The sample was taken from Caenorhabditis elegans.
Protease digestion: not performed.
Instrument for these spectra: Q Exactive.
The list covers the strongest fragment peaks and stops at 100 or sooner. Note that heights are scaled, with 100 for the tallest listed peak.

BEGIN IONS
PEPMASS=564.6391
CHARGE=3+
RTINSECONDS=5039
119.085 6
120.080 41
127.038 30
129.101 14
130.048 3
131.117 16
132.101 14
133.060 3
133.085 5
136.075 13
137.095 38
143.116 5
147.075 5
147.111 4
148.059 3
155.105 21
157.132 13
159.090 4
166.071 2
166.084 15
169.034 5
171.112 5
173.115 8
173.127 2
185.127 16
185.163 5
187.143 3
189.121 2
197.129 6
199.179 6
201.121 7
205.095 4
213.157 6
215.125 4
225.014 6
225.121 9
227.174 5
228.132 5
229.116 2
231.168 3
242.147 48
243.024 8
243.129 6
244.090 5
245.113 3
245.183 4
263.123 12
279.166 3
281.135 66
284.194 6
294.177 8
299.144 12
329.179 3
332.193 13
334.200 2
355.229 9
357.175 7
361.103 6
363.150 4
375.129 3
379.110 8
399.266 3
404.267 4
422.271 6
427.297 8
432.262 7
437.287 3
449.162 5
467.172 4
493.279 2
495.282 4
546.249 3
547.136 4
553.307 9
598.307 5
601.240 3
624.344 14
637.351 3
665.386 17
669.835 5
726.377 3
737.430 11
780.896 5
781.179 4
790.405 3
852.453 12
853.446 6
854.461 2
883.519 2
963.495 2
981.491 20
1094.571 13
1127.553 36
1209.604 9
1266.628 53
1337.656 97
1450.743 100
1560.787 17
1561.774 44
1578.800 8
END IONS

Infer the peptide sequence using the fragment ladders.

Precursor m/z 564.6391 at 3+ works out to 1690.895 Da neutral mass.

For the y series, read from the C-terminus and start from water plus a proton (19.018):
y1 147.111: +128.093 = K
y2 294.177: +147.066 = F
y3 422.271: +128.094 = K
y4 553.307: +131.036 = M
y5 624.344: +71.037 = A
y6 737.430: +113.086 = L/I
y7 852.453: +115.023 = D
y8 981.491: +129.038 = E
y9 1094.571: +113.080 = L/I
y10 1209.604: +115.033 = D
y11 1266.628: +57.024 = G
y12 1337.656: +71.028 = A
y13 1450.743: +113.087 = L/I
y14 1578.800: +128.057 = Q
Final y -> MH+: 113.10 = L/I

The b-ion series, read from the N-terminus, with a start of 1.007 (one proton):
b2 242.147: +241.140 = possibly L/I + Q (order not shown)
b3 355.229: +113.082 = L/I
b? 598.307: +243.078 = possibly D + Q, or E + N (order not shown)

Answer: the peptide is IQIAGDLEDLAMKFK, with calculated mass 1690.896 Da. These steps cannot tell L from I.

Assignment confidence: secure
Fragment ions: 147.111 -> y(1) | 294.177 -> y(2) | 422.271 -> y(3) | 553.307 -> y(4) | 624.344 -> y(5) | 737.430 -> y(6) | 852.453 -> y(7) | 981.491 -> y(8) | 1094.571 -> y(9) | 1209.604 -> y(10) | 1266.628 -> y(11) | 1337.656 -> y(12) | 1450.743 -> y(13) | 1578.800 -> y(14) | 242.147 -> b(2) | 355.229 -> b(3) | 598.307 -> b(6) | 129.101 -> y(1)-18 | 963.495 -> y(8)-18 | 1560.787 -> y(14)-18 | 1561.774 -> y(14)-17 | 780.896 -> y(14)-18^2+ | 225.121 -> b(2)-17 | 157.132 -> internal-IA-28 | 185.127 -> internal-IA | 201.121 -> internal-DL-28 | 229.116 -> internal-DL | 243.129 -> internal-LE | 244.090 -> internal-AGD | 357.175 -> internal-IAGD | 120.080 -> Imm-F